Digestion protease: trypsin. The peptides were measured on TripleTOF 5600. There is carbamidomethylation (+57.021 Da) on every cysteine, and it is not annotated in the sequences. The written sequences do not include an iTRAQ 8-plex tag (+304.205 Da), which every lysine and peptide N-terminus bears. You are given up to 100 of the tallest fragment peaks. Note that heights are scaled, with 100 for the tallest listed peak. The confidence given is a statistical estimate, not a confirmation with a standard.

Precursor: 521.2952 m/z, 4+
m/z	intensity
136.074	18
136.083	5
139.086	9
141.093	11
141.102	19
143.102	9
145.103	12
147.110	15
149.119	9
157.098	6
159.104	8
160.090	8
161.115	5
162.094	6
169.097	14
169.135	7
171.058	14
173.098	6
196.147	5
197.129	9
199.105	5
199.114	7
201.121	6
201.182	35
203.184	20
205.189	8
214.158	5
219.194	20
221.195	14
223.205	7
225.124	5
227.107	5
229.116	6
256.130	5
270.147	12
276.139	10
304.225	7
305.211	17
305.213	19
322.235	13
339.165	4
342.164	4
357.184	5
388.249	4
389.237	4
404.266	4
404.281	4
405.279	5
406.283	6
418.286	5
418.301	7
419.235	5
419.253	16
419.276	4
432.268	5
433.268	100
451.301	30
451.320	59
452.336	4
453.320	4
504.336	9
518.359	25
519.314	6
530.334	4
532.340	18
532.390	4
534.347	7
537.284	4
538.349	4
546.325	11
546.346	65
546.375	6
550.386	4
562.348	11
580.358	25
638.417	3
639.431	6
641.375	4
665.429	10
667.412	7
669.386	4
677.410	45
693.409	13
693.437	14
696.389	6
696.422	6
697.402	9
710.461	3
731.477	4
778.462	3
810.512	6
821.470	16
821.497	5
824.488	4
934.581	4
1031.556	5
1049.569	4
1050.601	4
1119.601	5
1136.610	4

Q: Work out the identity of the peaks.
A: 451.320 -> y1; 580.358 -> y2; 677.410 -> y3; 778.462 -> y4; 433.268 -> b1; 546.346 -> b2; 693.437 -> b3; 821.470 -> b4; 934.581 -> b5; 1136.610 -> b7; 562.348 -> y2-H2O; 1119.601 -> b7-NH3; 405.279 -> a1; 518.359 -> a2; 665.429 -> a3; 256.130 -> int SPA; 305.211 -> cleaved tag

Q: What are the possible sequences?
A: {"QLFQLDSPATPEK": "99%"}

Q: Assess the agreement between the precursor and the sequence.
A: Calculated m/z 521.2977 implies an error of -4.9 ppm.

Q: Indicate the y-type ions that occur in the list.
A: y1, y2, y3 and y4.

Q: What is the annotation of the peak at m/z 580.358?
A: The ion at m/z 580.358 is y2, corresponding to the last 2 residues (EK), charge 1+.

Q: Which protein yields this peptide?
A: Xanthine dehydrogenase/oxidase (Xdh, Q00519), residues 1295 to 1307.